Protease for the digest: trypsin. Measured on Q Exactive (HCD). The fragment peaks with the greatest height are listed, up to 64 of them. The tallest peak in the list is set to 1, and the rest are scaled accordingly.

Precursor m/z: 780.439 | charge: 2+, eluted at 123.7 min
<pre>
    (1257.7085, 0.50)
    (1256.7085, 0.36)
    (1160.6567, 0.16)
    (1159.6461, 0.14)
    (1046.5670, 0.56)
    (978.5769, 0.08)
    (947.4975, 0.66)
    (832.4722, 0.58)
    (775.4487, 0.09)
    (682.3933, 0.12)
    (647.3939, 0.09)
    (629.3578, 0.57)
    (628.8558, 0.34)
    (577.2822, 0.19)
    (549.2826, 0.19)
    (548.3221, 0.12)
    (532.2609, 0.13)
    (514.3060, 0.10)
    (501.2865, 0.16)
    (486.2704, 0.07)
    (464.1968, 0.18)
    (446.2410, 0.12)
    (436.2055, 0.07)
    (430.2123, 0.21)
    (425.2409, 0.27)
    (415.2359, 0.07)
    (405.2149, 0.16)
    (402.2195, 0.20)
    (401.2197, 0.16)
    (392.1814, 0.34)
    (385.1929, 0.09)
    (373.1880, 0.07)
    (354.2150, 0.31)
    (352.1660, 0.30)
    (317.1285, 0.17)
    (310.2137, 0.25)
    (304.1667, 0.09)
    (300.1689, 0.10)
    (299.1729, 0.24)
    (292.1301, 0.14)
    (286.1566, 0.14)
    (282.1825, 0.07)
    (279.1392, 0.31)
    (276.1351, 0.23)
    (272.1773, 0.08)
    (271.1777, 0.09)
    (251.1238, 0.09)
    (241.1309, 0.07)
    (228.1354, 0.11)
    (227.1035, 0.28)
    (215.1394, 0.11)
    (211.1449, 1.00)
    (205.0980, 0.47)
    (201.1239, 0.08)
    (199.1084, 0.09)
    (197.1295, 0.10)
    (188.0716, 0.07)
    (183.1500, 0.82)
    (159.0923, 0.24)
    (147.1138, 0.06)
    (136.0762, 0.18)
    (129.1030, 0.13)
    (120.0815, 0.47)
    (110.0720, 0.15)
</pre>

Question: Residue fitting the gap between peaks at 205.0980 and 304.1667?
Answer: Subtraction gives 99.0687, which matches the residue mass of valine (V) (99.0684).

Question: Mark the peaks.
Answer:
548.3221 y4
647.3939 y5 +V
775.4487 y7 +GA
832.4722 y8 +G
947.4975 y9 +D
1046.5670 y10 +V
1159.6461 y11 +L
1256.7085 y12 +P
628.8558 y12^2
205.0980 b2 +FG
304.1667 b3 +V
401.2197 b4 +P
514.3060 b5 +L
286.1566 b3-H2O
228.1354 internal GAV
310.2137 internal VPL
425.2409 internal PLVD
120.0815 imm. F
136.0762 imm. Y
1160.6567 y11 M+1
1257.7085 y12 M+1

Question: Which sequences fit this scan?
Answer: FGVPLVDGGAVRLPY
Estimated confidence: very high, 99%
Lower-ranked matches: n/a